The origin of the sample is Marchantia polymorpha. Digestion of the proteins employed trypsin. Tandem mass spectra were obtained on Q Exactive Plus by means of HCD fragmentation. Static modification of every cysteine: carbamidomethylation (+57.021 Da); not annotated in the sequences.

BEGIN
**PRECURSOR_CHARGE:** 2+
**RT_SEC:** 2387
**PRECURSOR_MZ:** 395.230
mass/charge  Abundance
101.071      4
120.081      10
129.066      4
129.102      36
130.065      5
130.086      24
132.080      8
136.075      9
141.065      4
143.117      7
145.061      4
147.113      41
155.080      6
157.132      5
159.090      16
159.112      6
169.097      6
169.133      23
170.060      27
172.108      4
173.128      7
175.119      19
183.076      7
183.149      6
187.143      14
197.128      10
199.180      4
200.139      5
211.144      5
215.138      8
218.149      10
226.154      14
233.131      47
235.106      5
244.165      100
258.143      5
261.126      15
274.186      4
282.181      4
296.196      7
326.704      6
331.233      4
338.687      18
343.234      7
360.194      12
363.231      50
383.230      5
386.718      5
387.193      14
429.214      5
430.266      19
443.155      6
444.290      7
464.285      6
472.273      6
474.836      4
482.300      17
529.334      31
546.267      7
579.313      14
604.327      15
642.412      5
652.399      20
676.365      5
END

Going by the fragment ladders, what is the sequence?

Given a precursor m/z of 395.230 and a charge of 2+, the neutral mass equals 788.445 Da.

y ladder, read from the C-terminal end, beginning with water plus a proton (19.018):
y1 147.113: +128.095 = K
y2 244.165: +97.052 = P
y3 343.234: +99.069 = V
y4 430.266: +87.032 = S
y5 529.334: +99.068 = V
y6 642.412: +113.078 = L/I
What is left from the last y ion to MH+: 147.04 = M(+15.99)

Series: b; read from: N-terminus; start: a proton (1.007):
b2 261.126: +260.119 = a gap (could be L/I + M(+15.99), or P + Y, in either order)
b3 360.194: +99.068 = V

The peptide M[Oxidation]LVSVPK is the match, with a theoretical mass of 788.447 Da. These steps cannot tell L from I.

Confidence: 99%
Peak annotations:
- 147.113: y(1)
- 244.165: y(2)
- 343.234: y(3)
- 430.266: y(4)
- 529.334: y(5)
- 642.412: y(6)
- 261.126: b(2)
- 360.194: b(3)
- 129.102: y(1)-H2O
- 130.086: y(1)-NH3
- 226.154: y(2)-H2O
- 197.128: b(2)-CH4SO
- 296.196: b(3)-CH4SO
- 383.230: b(4)-CH4SO
- 429.214: b(4)-H2O
- 482.300: b(5)-CH4SO
- 233.131: a(2)
- 363.231: p-CH4SO 2+
- 386.718: p-NH3 2+